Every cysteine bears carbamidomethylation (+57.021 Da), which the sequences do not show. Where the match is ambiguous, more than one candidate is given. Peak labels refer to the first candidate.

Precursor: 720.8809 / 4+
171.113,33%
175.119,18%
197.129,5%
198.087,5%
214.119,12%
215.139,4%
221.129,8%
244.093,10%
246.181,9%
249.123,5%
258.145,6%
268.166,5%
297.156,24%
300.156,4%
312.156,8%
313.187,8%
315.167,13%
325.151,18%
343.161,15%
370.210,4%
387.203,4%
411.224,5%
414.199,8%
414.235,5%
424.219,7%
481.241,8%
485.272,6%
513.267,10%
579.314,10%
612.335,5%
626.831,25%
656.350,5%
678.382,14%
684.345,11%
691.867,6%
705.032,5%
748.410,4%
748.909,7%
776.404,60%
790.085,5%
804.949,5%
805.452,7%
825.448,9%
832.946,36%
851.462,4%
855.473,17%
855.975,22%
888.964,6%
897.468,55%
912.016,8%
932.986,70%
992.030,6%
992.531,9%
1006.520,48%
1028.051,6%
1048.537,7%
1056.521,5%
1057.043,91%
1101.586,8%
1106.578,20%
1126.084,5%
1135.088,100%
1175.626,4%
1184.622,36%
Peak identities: 171.113 [b2] | 175.119 [y1] | 214.119 [int(GGV)] | 221.129 [int(TF-CO)] | 244.093 [int(DQ)] | 249.123 [int(TF)] | 258.145 [int(GVT)] | 300.156 [b3] | 313.187 [int(GGVV)] | 343.161 [int(VEGG)] | 414.199 [b5] | 485.272 [a6] | 513.267 [b6] | 612.335 [b7] | 626.831 [y10++] | 684.345 [y11++] | 705.032 [y18+++] | 776.404 [y13++] | 790.085 [y21+++] | 832.946 [y14++] | 851.462 [b10-H2O] | 897.468 [y15++] | 932.986 [y16++] | 1006.520 [y17++] | 1048.537 [y18-NH3++] | 1057.043 [y18++] | 1106.578 [y19++] | 1126.084 [y20-H2O++] | 1135.088 [y20++] | 1175.626 [y21-H2O++] | 1184.622 [y21++]
Hits:
1) AVEGGVVGVTFAEIIADQFARFKQGDR, probability 0.99
Modifications: none
Molecular formula: C129H202N36O39
Error: +0.5 ppm
Backbone bonds with an ion: 15 of 26
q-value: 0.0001
Protein: Chorion peroxidase (Pxt, Q9VEG6)
Taxon: Drosophila melanogaster

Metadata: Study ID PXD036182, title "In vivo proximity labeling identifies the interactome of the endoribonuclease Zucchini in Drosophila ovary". The sample was sourced from Drosophila melanogaster. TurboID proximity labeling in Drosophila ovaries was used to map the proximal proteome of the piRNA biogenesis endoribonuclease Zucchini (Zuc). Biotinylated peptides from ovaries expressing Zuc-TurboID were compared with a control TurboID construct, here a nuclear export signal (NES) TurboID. The sample: material: ovary; genotype: transgenic Zucchini-TurboID; treatment: bait: Zucchini-TurboID; extract: streptavidin-enriched biotinylated peptides. Proteins were subjected to digestion with trypsin. Fragmentation by HCD; spectra measured on Orbitrap Eclipse.